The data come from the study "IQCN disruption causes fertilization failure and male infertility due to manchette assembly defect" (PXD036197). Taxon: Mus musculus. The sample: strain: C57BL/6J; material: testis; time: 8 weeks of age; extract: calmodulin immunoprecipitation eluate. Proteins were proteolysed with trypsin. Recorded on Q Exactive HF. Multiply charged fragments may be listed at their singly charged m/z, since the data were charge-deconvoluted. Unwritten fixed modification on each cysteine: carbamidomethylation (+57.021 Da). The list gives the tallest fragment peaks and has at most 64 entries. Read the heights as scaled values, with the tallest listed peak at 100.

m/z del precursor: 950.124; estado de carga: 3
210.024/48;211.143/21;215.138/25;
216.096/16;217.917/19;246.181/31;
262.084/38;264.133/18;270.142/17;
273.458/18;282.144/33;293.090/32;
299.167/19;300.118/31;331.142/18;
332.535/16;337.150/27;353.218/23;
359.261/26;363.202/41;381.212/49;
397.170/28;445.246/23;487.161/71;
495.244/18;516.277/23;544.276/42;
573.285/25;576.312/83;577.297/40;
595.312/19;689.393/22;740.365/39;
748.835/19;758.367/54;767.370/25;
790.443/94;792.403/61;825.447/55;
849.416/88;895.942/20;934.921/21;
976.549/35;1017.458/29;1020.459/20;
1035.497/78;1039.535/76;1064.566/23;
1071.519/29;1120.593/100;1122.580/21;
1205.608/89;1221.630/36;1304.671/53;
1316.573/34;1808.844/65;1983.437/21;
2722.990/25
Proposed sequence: [Gln->pyro-Glu]-QRPGQGLEWIGVIDPSDSYTNYNQK (probable, 90%)
Elemental formula: C126H186N34O42 | Theoretical neutral mass: 2847.3464 Da | Explained intensity: 18% | Bonds covered: 7 of 24 | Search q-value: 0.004 | Order taken from the database: Q1-E8, I10-G11, I13-D14, P15-D17, S18-Y19, T20-K25
Interpreted peaks: y6 (767.370), b8 (849.416), y8 (1017.458), b9 (1035.497), b11 (1205.608), b12 (1304.671), y11 (1316.573)